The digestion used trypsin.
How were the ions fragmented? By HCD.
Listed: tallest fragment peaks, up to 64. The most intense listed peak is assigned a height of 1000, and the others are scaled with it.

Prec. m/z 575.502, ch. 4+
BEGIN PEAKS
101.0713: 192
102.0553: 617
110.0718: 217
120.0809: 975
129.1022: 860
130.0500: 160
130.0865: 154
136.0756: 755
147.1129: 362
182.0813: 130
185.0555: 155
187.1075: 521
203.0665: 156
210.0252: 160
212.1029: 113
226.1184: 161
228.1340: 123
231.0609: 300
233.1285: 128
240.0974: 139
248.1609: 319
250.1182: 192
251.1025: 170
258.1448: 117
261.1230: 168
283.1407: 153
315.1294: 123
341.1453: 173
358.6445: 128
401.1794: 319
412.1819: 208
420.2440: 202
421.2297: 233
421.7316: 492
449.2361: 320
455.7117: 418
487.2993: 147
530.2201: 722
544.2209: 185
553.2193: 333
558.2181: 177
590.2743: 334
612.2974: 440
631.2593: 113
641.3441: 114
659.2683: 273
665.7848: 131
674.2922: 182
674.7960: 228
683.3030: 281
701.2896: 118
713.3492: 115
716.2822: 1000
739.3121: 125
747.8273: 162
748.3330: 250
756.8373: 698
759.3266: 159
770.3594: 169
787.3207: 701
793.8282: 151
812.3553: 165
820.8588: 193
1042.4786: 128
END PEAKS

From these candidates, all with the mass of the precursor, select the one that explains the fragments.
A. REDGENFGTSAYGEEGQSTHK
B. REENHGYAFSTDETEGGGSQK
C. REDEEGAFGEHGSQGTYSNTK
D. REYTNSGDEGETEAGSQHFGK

REDEEGAFGEHGSQGTYSNTK, labeled C. b and y ions that find a matching peak: 3 for A, 1 for B, 19 for C and 1 for D.

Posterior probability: 0.99
Matched peaks: 147.1129 [y1] | 248.1609 [y2] | 449.2361 [y4] | 612.2974 [y5] | 713.3492 [y6] | 770.3594 [y7] | 1042.4786 [y10] | 590.2743 [y11++] | 683.3030 [y13++] | 756.8373 [y14++] | 820.8588 [y16++] | 401.1794 [b3] | 530.2201 [b4] | 659.2683 [b5] | 716.2822 [b6] | 358.6445 [b6++] | 787.3207 [b7] | 701.2896 [b13++] | 793.8282 [b15++] | 129.1022 [y1-H2O] | 130.0865 [y1-NH3] | 674.2922 [y13-H2O++] | 674.7960 [y13-NH3++] | 747.8273 [y14-H2O++] | 748.3330 [y14-NH3++] | 812.3553 [y16-NH3++] | 759.3266 [a7] | 251.1025 [int. YS] | 101.0713 [immonium Q] | 102.0553 [immonium E] | 110.0718 [immonium H] | 120.0809 [immonium F] | 136.0756 [immonium Y]